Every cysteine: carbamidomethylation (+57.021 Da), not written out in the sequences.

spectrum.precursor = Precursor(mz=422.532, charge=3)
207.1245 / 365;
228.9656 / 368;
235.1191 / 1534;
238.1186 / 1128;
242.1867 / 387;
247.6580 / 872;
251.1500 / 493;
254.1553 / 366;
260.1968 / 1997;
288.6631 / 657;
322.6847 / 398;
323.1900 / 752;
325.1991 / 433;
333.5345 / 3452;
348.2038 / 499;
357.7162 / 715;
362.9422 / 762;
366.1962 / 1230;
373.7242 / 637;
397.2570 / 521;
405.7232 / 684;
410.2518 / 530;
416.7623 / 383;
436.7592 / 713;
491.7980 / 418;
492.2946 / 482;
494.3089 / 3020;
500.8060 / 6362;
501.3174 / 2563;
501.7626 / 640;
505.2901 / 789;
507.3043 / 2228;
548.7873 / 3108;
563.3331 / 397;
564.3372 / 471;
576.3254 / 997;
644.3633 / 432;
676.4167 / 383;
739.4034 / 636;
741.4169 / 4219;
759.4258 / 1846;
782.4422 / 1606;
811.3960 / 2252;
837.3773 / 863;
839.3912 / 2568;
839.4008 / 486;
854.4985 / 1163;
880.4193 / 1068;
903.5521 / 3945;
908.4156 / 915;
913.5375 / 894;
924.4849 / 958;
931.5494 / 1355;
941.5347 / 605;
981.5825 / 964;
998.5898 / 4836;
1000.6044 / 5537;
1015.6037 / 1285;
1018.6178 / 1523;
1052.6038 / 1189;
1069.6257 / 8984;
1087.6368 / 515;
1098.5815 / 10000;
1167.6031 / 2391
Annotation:
y2 260.20
y3 397.26
y4 494.31
y4 2+ 247.66
y9 1098.58
y2-H2O 242.19
y5-H3PO4 563.33
y6-H3PO4 676.42
y7-H3PO4 2+ 416.76
y8-H3PO4 903.55
y9-H3PO4 1000.60
y9-H3PO4 2+ 500.81
b3-H3PO4 238.12
b5-H3PO4 507.30
b5-H3PO4 2+ 254.16
b8-H3PO4 908.42
PAR internal 325.20
PHI internal 348.20
Proposed peptide: S[Phospho]PARIS[Phospho]PHIK [0.99]
Modifications: phosphorylation on S1 and phosphorylation on S6 | Chemical formula: C49H86N16O19P2 | Protein match: AT-rich interactive domain-containing protein 4A (ARID4A, P29374) | Residues: 1140-1149 | Order taken from the database: P2-S6, I9-K10

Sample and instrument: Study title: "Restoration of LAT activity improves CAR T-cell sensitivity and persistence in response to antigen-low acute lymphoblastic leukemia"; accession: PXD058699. The specimen is from Homo sapiens. The enzyme used for digestion was trypsin. Acquisition instrument: Q Exactive HF-X. Charge deconvolution was applied to those fragments whose charge was readable.